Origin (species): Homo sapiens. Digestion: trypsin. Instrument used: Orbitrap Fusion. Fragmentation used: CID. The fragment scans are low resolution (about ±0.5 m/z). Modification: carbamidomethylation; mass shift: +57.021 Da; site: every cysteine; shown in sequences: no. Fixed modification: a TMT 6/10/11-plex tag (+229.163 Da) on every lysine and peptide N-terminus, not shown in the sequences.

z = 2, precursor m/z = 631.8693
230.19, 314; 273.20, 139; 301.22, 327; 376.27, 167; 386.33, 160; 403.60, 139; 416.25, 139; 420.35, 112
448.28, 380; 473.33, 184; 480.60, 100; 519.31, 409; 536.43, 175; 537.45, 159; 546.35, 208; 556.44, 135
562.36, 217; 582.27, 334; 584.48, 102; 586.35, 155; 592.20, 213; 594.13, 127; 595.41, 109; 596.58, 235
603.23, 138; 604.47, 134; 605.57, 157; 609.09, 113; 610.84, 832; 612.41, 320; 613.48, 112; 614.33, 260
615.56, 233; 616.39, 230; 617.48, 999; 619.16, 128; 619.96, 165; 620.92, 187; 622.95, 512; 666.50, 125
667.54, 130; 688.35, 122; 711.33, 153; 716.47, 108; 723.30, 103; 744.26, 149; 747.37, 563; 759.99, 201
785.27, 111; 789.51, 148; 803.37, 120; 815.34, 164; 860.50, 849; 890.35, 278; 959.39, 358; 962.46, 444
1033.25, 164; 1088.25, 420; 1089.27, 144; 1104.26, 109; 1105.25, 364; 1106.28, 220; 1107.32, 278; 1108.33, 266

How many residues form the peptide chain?
The peptide has 9 residues.

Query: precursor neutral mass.
Multiplying (m/z − 1.00728) by 2 gives a neutral mass of 1261.724 Da.

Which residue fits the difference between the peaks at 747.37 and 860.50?
The gap equals 113.13 and corresponds to leucine or isoleucine (L/I), which has a residue mass of 113.08.

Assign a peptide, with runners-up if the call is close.
#1 AFADLLVER - very strong

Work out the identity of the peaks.
273.20: a1+, 301.22: b1+, 420.35: a2+, 448.28: b2+, 519.31: b3+, 622.95: precursor-H2O++, 744.26: y6+, 747.37: b5+, 815.34: y7+, 860.50: b6+, 962.46: y8+